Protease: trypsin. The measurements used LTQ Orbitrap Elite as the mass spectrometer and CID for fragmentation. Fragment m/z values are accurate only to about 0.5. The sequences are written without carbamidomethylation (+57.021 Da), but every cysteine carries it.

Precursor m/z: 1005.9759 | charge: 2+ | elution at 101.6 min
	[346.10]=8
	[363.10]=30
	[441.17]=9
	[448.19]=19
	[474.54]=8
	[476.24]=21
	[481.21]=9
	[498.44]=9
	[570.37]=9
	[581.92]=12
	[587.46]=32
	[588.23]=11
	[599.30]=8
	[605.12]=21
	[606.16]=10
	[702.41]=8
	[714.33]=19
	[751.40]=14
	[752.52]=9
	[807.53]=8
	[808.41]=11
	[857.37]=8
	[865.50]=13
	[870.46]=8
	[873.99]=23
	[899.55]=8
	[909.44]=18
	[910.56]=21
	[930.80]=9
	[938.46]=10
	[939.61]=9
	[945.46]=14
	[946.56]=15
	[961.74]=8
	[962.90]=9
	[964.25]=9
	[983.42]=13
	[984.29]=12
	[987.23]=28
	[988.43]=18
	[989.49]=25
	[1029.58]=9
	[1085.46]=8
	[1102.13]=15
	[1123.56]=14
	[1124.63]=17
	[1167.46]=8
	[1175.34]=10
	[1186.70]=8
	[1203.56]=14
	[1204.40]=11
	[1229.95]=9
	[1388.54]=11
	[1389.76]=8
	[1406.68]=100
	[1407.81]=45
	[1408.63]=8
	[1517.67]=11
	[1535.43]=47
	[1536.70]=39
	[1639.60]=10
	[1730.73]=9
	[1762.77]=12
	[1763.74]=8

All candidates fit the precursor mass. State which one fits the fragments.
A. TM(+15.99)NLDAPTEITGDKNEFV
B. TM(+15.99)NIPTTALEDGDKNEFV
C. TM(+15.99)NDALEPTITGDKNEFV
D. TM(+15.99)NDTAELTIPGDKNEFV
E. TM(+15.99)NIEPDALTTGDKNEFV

Candidate E: TM(+15.99)NIEPDALTTGDKNEFV. How many b and y ions match? 12 for A, 9 for B, 11 for C, 7 for D and 15 for E.

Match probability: 0.99
Assigned peaks: 751.40 y6, 808.41 y7, 909.44 y8, 1123.56 y10, 1406.68 y13, 1762.77 y16, 363.10 b3, 476.24 b4, 605.12 b5, 702.41 b6, 1203.56 b11, 1517.67 y14-H2O, 946.56 y17-H2O^2+, 346.10 b3-NH3, 870.46 b8-H2O, 983.42 b9-H2O, 1085.46 b10-NH3, 448.19 a4, 606.16 b5 isotope, 1204.40 b11 isotope, 1407.81 y13 isotope, 1763.74 y16 isotope